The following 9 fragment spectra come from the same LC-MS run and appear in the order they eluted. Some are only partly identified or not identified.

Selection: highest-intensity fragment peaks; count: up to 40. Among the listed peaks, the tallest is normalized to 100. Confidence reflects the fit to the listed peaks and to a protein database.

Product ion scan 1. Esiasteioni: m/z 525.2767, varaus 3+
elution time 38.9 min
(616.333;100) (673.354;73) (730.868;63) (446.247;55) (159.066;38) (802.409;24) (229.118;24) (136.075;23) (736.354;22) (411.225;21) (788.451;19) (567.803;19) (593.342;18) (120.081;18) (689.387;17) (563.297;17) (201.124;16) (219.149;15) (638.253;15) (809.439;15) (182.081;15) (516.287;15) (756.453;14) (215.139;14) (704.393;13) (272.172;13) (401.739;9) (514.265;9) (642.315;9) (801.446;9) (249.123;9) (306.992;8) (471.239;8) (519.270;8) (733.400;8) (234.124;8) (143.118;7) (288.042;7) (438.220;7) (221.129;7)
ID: IDNPSYQGIWKPR (confidence 99%)
Modifications: none | Source protein: Calnexin (CANX, P27824) | Position in protein: 388-400 | Neutral mass: 1572.808 Da | Order not shown by the fragments: S5-Q7, G8-K11, P12-R13
Peak assignments: [(136.075, "immonium Y"), (201.124, "a2"), (229.118, "b2"), (272.172, "y2"), (411.225, "y10(3+)"), (519.270, "precursor-H2O(3+)"), (567.803, "y9(2+)"), (616.333, "y10(2+)"), (673.354, "y11(2+)"), (730.868, "y12(2+)"), (756.453, "y6")]

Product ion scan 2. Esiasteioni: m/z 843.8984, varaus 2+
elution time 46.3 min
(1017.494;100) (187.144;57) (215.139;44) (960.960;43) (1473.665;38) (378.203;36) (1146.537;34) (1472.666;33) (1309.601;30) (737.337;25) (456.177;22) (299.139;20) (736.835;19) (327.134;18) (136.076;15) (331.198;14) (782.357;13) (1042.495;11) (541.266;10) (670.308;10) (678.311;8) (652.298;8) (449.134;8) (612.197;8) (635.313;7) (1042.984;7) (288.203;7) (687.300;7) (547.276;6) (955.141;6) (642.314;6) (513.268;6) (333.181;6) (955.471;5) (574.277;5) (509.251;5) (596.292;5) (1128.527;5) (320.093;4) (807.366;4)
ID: TIYYEPLEMTDPSK (confidence 99%)
Modifications: none | Source protein: BMP/retinoic acid-inducible neural-specific protein 2 (BRINP2, Q9C0B6) | Position in protein: 660-673 | Neutral mass: 1685.782 Da | Order not shown by the fragments: T1-I2, P6-E8, T10-D11, P12-K14
Peak assignments: [(136.076, "immonium Y"), (187.144, "a2"), (215.139, "b2"), (299.139, "internal YY-CO"), (327.134, "internal YY"), (331.198, "y3"), (378.203, "b3"), (456.177, "internal YYE"), (509.251, "y9(2+)"), (513.268, "a4"), (541.266, "b4"), (547.276, "y5"), (642.314, "a5"), (652.298, "b5-H2O"), (670.308, "b5"), (678.311, "y6"), (687.300, "internal PLEMTD"), (736.835, "y12(2+)"), (737.337, "y12(2+) iso1"), (1017.494, "y9"), (1128.527, "y10-H2O"), (1146.537, "y10"), (1309.601, "y11"), (1472.666, "y12"), (1473.665, "y12 iso1")]

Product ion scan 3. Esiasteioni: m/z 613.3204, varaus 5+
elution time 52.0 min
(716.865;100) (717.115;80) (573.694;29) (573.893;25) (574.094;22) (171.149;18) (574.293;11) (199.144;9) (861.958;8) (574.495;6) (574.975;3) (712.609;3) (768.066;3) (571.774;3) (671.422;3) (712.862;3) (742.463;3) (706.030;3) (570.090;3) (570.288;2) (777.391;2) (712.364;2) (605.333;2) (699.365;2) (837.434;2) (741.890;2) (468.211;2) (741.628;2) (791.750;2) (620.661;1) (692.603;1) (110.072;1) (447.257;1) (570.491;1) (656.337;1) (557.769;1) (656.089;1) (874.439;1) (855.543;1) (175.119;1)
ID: VVPEQHASVAGQHPLDWLLTDRGPFHR (confidence 90%)
Modifications: none | Source protein: BMP/retinoic acid-inducible neural-specific protein 2 (BRINP2, Q9C0B6) | Position in protein: 41-67 | Neutral mass: 3061.566 Da | Order not shown by the fragments: P3-Q5, S8-V9, A10-Q12, P14-H26
Peak assignments: [(110.072, "immonium H"), (171.149, "a2"), (175.119, "y1"), (199.144, "b2"), (573.694, "y25(5+)"), (573.893, "y25(5+) iso1"), (574.094, "y25(5+) iso2"), (574.293, "y25(5+) iso3"), (574.975, "y14(3+)"), (620.661, "y15(3+)"), (706.030, "y18(3+)"), (768.066, "y20(3+)"), (791.750, "y21(3+)"), (837.434, "y22(3+)"), (861.958, "y14(2+)")]

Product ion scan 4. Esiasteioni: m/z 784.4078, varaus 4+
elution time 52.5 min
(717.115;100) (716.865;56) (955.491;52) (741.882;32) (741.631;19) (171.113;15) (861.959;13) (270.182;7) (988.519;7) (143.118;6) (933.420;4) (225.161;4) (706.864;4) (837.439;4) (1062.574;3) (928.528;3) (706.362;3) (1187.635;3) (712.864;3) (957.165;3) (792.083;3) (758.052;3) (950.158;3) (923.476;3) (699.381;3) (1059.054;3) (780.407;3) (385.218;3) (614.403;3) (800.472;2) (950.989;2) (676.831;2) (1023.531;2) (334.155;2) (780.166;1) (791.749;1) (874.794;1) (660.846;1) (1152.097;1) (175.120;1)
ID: AVVPEQHASVAGQHPLDWLLTDRGPFHR isolated at M+1 (confidence 80%); or AVVPEQHASVAGQ[+0.9840]HPLDWLLTDRGPFHR (confidence 5%)
Source protein: BMP/retinoic acid-inducible neural-specific protein 2 (BRINP2, Q9C0B6) | Position in protein: 40-67 | Neutral mass: 3133.602 Da (M+1 peak)
Peak assignments (top candidate): [(143.118, "a2"), (171.113, "b2"), (175.120, "y1"), (270.182, "b3"), (385.218, "y6(2+)"), (699.381, "y11(2+)"), (706.362, "b14(2+)"), (706.864, "b14(2+) iso1"), (716.865, "y25(4+)"), (717.115, "y25(4+) iso1"), (741.631, "y26(4+)"), (741.882, "y26(4+) iso1"), (791.749, "y21(3+)"), (792.083, "y21(3+) iso1"), (837.439, "y22(3+)"), (861.959, "y14(2+)"), (955.491, "y25(3+)"), (988.519, "y26(3+)")]

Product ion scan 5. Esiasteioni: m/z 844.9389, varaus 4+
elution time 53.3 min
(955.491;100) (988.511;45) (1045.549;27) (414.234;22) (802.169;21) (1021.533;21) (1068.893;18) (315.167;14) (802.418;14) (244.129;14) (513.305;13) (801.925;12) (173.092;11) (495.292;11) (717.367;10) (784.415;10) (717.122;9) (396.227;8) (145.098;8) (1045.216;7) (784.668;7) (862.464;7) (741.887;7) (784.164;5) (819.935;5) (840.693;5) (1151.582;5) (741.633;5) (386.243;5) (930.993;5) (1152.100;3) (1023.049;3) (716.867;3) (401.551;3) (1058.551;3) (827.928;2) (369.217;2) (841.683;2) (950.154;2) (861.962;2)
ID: TAAAVVPEQHASVAGQHPLDWLLTDRGPFHR (confidence 90%)
Modifications: none | Source protein: BMP/retinoic acid-inducible neural-specific protein 2 (BRINP2, Q9C0B6) | Position in protein: 37-67 | Neutral mass: 3375.726 Da | Order not shown by the fragments: T1-A2, P7-A11, S12-V13, A14-H17, P18-R31
Peak assignments: [(145.098, "a2"), (173.092, "b2"), (244.129, "b3"), (315.167, "b4"), (386.243, "a5"), (396.227, "b5-H2O"), (414.234, "b5"), (495.292, "b6-H2O"), (513.305, "b6"), (784.164, "y28(4+)"), (784.415, "y28(4+) iso1"), (784.668, "y28(4+) iso2"), (801.925, "y29(4+)"), (802.169, "y29(4+) iso1"), (802.418, "y29(4+) iso2"), (827.928, "b17(2+)"), (840.693, "precursor-NH3(4+)"), (861.962, "y14(2+)"), (955.491, "y25(3+)"), (988.511, "y26(3+)"), (1021.533, "y27(3+)"), (1045.216, "y28(3+)"), (1045.549, "y28(3+) iso1"), (1058.551, "y18(2+)"), (1068.893, "y29(3+)"), (1151.582, "y20(2+)")]

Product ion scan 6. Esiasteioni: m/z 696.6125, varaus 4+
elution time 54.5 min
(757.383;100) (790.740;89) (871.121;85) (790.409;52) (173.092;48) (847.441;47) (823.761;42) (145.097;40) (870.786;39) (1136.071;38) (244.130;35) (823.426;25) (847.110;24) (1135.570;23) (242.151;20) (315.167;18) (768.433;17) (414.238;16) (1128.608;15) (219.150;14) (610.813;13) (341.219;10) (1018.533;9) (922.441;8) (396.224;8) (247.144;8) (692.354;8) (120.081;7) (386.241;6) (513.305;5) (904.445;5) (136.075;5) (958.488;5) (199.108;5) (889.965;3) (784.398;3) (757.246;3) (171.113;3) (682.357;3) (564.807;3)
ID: TAAAVVPEQHASVAGQHPLDWLLTDR isolated at M+1 (confidence 90%)
Modifications: none | Source protein: BMP/retinoic acid-inducible neural-specific protein 2 (BRINP2, Q9C0B6) | Position in protein: 37-62 | Neutral mass: 2782.421 Da (M+1 peak) | Order not shown by the fragments: T1-A2, P7-Q9, A11-H17, P18-R26
Peak assignments: [(145.097, "a2"), (171.113, "internal AV"), (173.092, "b2"), (242.151, "internal AAV"), (244.130, "b3"), (315.167, "b4"), (341.219, "internal AAVV"), (386.241, "a5"), (396.224, "b5-H2O"), (414.238, "b5"), (513.305, "b6"), (564.807, "y9(2+)"), (757.383, "y20(3+)"), (790.409, "y21(3+)"), (790.740, "y21(3+) iso1"), (823.426, "y22(3+)"), (823.761, "y22(3+) iso1"), (847.110, "y23(3+)"), (847.441, "y23(3+) iso1"), (870.786, "y24(3+)"), (871.121, "y24(3+) iso1"), (889.965, "y16(2+)"), (958.488, "y17(2+)"), (1128.608, "y9"), (1135.570, "y20(2+)"), (1136.071, "y20(2+) iso1")]

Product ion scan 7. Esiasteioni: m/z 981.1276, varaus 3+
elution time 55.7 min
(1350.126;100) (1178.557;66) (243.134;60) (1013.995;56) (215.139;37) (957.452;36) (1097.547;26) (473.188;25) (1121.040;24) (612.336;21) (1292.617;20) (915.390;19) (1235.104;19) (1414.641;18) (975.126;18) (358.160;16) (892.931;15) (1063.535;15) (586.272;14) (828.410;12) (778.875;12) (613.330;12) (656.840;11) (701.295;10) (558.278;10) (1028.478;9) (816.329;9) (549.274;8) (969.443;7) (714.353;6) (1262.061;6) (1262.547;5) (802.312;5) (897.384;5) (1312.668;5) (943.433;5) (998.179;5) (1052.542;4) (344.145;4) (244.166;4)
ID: IEDDLDDVIEEVEDSKPDTTAPPSSPK (confidence 99%)
Modifications: none | Source protein: Calnexin (CANX, P27824) | Position in protein: 31-57 | Neutral mass: 2940.361 Da | Order not shown by the fragments: P17-A21, P22-S25, P26-K27
Peak assignments: [(215.139, "a2"), (243.134, "b2"), (244.166, "y2"), (344.145, "internal DDL"), (358.160, "b3"), (473.188, "b4"), (549.274, "y11(2+)"), (558.278, "a5"), (586.272, "b5"), (612.336, "y6"), (613.330, "y12(2+)"), (656.840, "y13(2+)"), (701.295, "b6"), (714.353, "y14(2+)"), (778.875, "y15(2+)"), (816.329, "b7"), (828.410, "y16(2+)"), (892.931, "y17(2+)"), (897.384, "b8-H2O"), (915.390, "b8"), (943.433, "y26(3+)"), (957.452, "y18(2+)"), (975.126, "precursor-H2O(3+)"), (1013.995, "y19(2+)"), (1028.478, "b9"), (1063.535, "y20(2+)"), (1097.547, "y11"), (1121.040, "y21(2+)"), (1178.557, "y22(2+)"), (1235.104, "y23(2+)"), (1292.617, "y24(2+)"), (1312.668, "y13"), (1350.126, "y25(2+)"), (1414.641, "y26(2+)")]

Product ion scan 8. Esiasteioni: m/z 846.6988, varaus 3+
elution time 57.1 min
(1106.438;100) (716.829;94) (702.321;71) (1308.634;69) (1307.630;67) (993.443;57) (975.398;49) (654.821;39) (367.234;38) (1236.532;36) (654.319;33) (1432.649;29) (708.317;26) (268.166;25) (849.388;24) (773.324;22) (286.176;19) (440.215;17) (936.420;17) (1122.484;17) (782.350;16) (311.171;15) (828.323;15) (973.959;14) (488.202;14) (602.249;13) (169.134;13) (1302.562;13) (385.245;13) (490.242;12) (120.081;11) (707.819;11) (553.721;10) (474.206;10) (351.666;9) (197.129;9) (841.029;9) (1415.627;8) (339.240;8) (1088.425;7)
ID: GGSHSESWFMPVNEGSFPDWER (confidence 99%)
Modifications: none | Source protein: BMP/retinoic acid-inducible neural-specific protein 2 (BRINP2, Q9C0B6) | Position in protein: 594-615 | Neutral mass: 2537.075 Da | Order not shown by the fragments: G1-W8, P18-D19, W20-R22
Peak assignments: [(120.081, "immonium F"), (169.134, "internal PV-CO"), (197.129, "internal PV"), (311.171, "internal PVN"), (351.666, "y5(2+)"), (440.215, "internal PVNE"), (488.202, "b9(2+)"), (490.242, "y3"), (553.721, "b10(2+)"), (602.249, "b11(2+)"), (702.321, "y5"), (707.819, "y12-H2O(2+)"), (708.317, "y12-NH3(2+)"), (716.829, "y12(2+)"), (773.324, "b14(2+)"), (782.350, "y13(2+)"), (828.323, "b8"), (841.029, "precursor-NH3(3+)"), (849.388, "y6"), (936.420, "y7"), (975.398, "b9"), (993.443, "y8"), (1088.425, "b10-H2O"), (1106.438, "b10"), (1122.484, "y9"), (1236.532, "y10"), (1302.562, "b12"), (1415.627, "y12-NH3"), (1432.649, "y12")]

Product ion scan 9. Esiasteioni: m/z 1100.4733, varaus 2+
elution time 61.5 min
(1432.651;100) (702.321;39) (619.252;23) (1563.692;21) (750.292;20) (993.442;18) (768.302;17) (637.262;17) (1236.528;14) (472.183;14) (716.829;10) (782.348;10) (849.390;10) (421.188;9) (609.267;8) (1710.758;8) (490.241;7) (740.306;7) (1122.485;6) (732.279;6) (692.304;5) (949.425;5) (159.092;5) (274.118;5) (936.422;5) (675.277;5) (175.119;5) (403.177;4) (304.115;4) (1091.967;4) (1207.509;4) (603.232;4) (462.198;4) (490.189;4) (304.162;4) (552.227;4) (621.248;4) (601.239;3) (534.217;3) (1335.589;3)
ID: SESWFMPVNEGSFPDWER (confidence 99%)
Modifications: none | Source protein: BMP/retinoic acid-inducible neural-specific protein 2 (BRINP2, Q9C0B6) | Position in protein: 598-615 | Neutral mass: 2198.932 Da | Order not shown by the fragments: S1-S3, P14-D15
Peak assignments: [(159.092, "immonium W"), (175.119, "y1"), (274.118, "internal SW"), (304.115, "b3"), (304.162, "y2"), (403.177, "internal SWF-H2O"), (421.188, "internal SWF"), (462.198, "a4"), (472.183, "b4-H2O"), (490.189, "b4"), (490.241, "y3"), (552.227, "internal SWFM"), (609.267, "a5"), (619.252, "b5-H2O"), (637.262, "b5"), (702.321, "y5"), (716.829, "y12(2+)"), (740.306, "a6"), (750.292, "b6-H2O"), (768.302, "b6"), (782.348, "y13(2+)"), (849.390, "y6"), (936.422, "y7"), (993.442, "y8"), (1091.967, "precursor-NH3(2+)"), (1122.485, "y9"), (1207.509, "b10"), (1236.528, "y10"), (1335.589, "y11"), (1432.651, "y12"), (1563.692, "y13"), (1710.758, "y14")]

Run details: Sampled organism(s): Homo sapiens. How were the ions fragmented? By HCD.